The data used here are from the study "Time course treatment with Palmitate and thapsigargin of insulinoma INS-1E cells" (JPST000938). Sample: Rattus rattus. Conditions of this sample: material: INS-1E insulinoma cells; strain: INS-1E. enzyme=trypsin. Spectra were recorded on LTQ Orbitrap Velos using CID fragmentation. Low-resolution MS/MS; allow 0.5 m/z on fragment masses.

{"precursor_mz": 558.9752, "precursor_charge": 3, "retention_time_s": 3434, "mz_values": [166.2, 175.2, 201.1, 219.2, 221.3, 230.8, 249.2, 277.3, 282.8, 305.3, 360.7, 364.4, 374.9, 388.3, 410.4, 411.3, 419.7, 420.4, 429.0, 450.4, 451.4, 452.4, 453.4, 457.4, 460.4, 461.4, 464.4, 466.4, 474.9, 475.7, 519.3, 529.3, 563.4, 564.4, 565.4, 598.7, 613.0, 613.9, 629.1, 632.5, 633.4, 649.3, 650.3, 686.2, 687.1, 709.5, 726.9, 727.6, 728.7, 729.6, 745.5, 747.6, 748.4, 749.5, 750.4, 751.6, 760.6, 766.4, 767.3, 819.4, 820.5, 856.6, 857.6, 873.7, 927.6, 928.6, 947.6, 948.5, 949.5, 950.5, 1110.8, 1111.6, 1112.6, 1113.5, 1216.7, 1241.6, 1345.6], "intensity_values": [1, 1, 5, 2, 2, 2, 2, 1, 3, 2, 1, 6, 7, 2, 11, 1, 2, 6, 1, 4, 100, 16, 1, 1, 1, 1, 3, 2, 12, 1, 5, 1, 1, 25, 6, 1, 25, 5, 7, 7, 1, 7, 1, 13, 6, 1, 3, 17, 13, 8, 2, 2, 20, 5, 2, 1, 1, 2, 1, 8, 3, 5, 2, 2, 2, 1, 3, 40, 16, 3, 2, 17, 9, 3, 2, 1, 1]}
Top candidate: (+304.21)-DDNVAEYLK(+304.21) - confident
PTMs: an iTRAQ 8-plex tag on the N-terminus and an iTRAQ 8-plex tag on K9; Monoisotopic mass: 1673.9086 Da; Bonds covered: 7 of 8; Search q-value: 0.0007; Precursor neutral mass: 1673.904 Da
Annotated peaks: y1 = 451.4, y2 = 564.4, y2^2 = 282.8, y3 = 727.6, y3^2 = 364.4, y4 = 856.6, y5 = 927.6, y5^2 = 464.4, b1 = 420.4, b3 = 649.3, b4 = 748.4, b4^2 = 374.9, b5 = 819.4, b5^2 = 410.4, b6 = 948.5, b6^2 = 474.9, b7 = 1111.6, b8^2 = 613.0, y1 isotope = 452.4, y2 isotope = 565.4, b3 isotope = 650.3, b4 isotope = 749.5, b5 isotope = 820.5, y4 isotope = 857.6, y5 isotope = 928.6, b6 isotope = 949.5, b7 isotope = 1112.6